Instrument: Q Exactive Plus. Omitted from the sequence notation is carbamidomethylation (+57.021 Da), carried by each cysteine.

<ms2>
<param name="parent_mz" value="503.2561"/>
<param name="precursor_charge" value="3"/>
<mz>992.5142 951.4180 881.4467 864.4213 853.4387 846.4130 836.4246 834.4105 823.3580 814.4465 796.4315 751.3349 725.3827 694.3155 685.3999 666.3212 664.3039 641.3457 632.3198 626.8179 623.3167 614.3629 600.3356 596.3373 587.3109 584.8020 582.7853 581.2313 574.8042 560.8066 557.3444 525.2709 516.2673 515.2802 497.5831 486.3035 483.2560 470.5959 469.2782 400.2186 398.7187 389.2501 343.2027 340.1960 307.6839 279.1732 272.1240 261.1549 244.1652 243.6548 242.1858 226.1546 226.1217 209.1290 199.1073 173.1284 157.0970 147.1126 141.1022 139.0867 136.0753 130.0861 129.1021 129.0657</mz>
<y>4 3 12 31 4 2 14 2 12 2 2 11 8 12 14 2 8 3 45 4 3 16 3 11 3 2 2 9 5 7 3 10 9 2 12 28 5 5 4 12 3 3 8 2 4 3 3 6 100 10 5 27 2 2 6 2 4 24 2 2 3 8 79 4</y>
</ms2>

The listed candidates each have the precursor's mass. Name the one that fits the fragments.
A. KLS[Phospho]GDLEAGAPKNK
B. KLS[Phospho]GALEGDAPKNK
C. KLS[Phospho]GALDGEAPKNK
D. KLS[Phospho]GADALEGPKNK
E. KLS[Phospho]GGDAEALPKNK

Answer: A
Count the b and y ions that match: 17 for A, 10 for B, 9 for C, 7 for D and 6 for E.

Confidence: firm, 99%
Labelled peaks: 129.0657 -> AG internal, 129.1021 -> y1-H2O, 130.0861 -> y1-NH3, 147.1126 -> y1, 226.1217 -> GAP internal, 226.1546 -> PK internal, 242.1858 -> b2, 243.6548 -> y4^2, 261.1549 -> y2, 279.1732 -> y5^2, 307.6839 -> y6^2, 340.1960 -> PKN internal, 343.2027 -> y7^2, 389.2501 -> y3, 469.2782 -> y4-NH3, 470.5959 -> parent-H3PO4^3, 483.2560 -> b5-H3PO4, 486.3035 -> y4, 497.5831 -> parent-NH3^3, 557.3444 -> y5, 581.2313 -> b5, 584.8020 -> y12-H3PO4^2, 596.3373 -> b6-H3PO4, 614.3629 -> y6, 641.3457 -> y13-H3PO4^2, 666.3212 -> a6, 685.3999 -> y7, 694.3155 -> b6, 725.3827 -> b7-H3PO4, 814.4465 -> y8, 823.3580 -> b7, 853.4387 -> b9-H3PO4, 951.4180 -> b9